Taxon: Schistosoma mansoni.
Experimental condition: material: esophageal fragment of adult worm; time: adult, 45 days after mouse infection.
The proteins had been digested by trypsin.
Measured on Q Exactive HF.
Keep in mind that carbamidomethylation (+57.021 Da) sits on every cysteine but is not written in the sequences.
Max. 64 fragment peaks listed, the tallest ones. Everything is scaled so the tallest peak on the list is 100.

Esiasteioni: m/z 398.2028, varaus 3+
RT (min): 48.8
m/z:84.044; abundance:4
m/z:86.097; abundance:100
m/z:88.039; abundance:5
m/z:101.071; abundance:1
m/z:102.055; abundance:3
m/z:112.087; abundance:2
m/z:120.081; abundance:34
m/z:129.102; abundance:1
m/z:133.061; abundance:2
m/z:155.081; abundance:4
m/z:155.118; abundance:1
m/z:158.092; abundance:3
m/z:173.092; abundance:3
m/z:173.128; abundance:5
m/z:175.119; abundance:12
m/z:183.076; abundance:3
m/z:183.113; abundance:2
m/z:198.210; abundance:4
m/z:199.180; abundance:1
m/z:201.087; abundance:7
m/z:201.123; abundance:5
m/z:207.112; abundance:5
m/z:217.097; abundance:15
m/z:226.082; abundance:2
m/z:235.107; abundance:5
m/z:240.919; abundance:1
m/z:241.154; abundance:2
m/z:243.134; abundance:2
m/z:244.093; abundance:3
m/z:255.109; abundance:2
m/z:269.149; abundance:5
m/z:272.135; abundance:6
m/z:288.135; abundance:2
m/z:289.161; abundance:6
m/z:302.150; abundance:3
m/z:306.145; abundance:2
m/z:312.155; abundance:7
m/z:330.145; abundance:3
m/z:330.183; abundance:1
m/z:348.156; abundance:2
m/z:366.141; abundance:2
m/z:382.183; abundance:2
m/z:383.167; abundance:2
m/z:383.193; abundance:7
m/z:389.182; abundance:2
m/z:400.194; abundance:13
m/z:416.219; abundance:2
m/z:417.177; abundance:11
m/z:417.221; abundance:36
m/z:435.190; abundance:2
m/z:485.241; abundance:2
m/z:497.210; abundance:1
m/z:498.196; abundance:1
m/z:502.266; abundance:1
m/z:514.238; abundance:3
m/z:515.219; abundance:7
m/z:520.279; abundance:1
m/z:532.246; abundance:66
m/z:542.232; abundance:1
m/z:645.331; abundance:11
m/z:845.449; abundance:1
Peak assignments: 175.12 (y1 +R); 289.16 (y2 +N); 417.22 (y3 +Q); 532.25 (y4 +D); 645.33 (y5 +I); 845.45 (y7 +SL); 201.09 (b2 +EA); 348.16 (b3 +F); 435.19 (b4 +S); 158.09 (y1-NH3); 272.14 (y2-NH3); 400.19 (y3-NH3); 514.24 (y4-H2O); 515.22 (y4-NH3); 183.08 (b2-H2O); 330.15 (b3-H2O); 417.18 (b4-H2O); 102.06 (a1); 173.09 (a2); 173.13 (int SL-CO); 183.11 (int SL-H2O); 201.12 (int SL); 207.11 (int FS-CO); 217.10 (int FS-H2O); 235.11 (int FS); 244.09 (int DQ); 288.14 (int AFS-H2O); 306.15 (int AFS); 84.04 (imm(E-H2O)); 86.10 (imm(L/I)); 88.04 (imm(D)); 101.07 (imm(Q)); 112.09 (imm(R-NH3)); 120.08 (imm(F))
Putative peptide: EAFSLIDQNR
Confidence: very strong, 99%
Calculated mass: 1191.5884 Da
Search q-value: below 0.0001
Source protein: Myosin regulatory light chain, putative (G4LUD9)
Position in protein: 67-76
Precursor neutral mass: 1191.587 Da